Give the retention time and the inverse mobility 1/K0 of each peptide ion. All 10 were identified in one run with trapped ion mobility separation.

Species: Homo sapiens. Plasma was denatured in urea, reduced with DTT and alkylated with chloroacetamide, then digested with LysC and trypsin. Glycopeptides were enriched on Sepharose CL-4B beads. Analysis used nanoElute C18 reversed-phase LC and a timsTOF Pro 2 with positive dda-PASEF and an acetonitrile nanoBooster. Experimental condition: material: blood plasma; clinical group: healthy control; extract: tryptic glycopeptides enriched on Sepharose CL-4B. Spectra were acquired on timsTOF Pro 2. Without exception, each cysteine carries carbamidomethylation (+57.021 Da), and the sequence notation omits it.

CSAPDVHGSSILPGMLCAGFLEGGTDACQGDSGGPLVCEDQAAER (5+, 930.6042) RT 19.6 min; 1/K0 = 1.070
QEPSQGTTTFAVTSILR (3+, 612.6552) RT 17.6 min; 1/K0 = 0.979
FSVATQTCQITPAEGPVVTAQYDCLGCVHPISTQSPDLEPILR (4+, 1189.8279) RT 19.5 min; 1/K0 = 1.163
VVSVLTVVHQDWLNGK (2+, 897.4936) RT 18.9 min; 1/K0 = 1.138
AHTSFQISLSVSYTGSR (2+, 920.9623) RT 15.4 min; 1/K0 = 1.110
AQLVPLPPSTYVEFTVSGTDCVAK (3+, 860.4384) RT 20.1 min; 1/K0 = 1.047
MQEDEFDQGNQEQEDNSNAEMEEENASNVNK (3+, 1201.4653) RT 10.5 min; 1/K0 = 1.040
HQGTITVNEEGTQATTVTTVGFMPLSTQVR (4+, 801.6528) RT 17.4 min; 1/K0 = 1.049
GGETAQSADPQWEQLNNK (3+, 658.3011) RT 11.2 min; 1/K0 = 0.856
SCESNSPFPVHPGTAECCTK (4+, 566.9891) RT 11.3 min; 1/K0 = 0.870